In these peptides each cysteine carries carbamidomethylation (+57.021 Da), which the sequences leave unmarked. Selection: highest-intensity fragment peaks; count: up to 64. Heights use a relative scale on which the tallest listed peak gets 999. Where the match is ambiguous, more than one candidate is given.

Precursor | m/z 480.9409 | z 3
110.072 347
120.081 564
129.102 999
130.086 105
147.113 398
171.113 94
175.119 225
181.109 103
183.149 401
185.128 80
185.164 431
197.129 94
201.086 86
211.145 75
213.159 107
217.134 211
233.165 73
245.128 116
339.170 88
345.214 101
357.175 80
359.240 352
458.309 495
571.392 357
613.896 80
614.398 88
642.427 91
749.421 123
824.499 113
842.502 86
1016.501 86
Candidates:
  ELADVAEAALVALR, probability 90%
Modifications: none
Chemical formula: C63H109N17O21
Calculated monoisotopic mass: 1439.7984 Da
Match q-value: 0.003
Source protein: Winged helix DNA-binding domain-containing protein (MXAN_5528, Q1D102)
Residues: 127-140
Neutral mass: 1439.801 Da
Order not shown by the fragments: E1-A6, E7-A8, A12-L13
Ion assignments:
110.072 347 ?
120.081 564 ?
129.102 999 ?
130.086 105 ?
147.113 398 ?
171.113 94 ?
175.119 225 y1
181.109 103 ?
183.149 401 ?
185.128 80 ?
185.164 431 ?
197.129 94 ?
201.086 86 ?
211.145 75 ?
213.159 107 ?
217.134 211 ?
233.165 73 ?
245.128 116 ?
339.170 88 ?
345.214 101 ?
357.175 80 ADVA internal
359.240 352 y3
458.309 495 y4
571.392 357 y5
613.896 80 ?
614.398 88 ?
642.427 91 y6
749.421 123 ?
824.499 113 y8-H2O
842.502 86 y8
1016.501 86 ?

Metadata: The biological source of the sample is Myxococcus xanthus DK 1622. Experimental condition: strain: DK1622 derivative. The protease here was trypsin. The spectra were recorded on Q Exactive.